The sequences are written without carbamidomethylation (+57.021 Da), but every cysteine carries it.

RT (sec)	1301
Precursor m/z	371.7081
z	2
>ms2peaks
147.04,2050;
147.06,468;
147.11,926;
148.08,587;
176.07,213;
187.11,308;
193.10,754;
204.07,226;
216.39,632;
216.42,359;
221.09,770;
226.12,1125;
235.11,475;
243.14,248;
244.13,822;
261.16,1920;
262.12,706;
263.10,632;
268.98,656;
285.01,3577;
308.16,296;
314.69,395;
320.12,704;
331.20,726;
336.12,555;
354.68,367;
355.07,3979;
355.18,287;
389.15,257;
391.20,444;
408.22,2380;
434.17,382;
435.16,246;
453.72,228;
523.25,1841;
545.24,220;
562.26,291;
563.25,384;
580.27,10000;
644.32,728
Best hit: NPSLPSK
Posterior probability: 90%
Mods: none; Calculated mass: 741.4021 Da; Bonds covered: 3 of 6; Protein's organism: Bos taurus; Precursor neutral mass: 741.402 Da
Annotated peaks:
147.11: y1
331.20: y3
314.69: y6^2

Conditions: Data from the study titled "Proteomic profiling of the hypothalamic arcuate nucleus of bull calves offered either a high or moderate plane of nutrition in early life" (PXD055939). Species sampled: Bos taurus. Conditions of this sample: material: hypothalamic arcuate nucleus. Peptides were produced with trypsin as the protease. Measured on Q Exactive HF (HCD).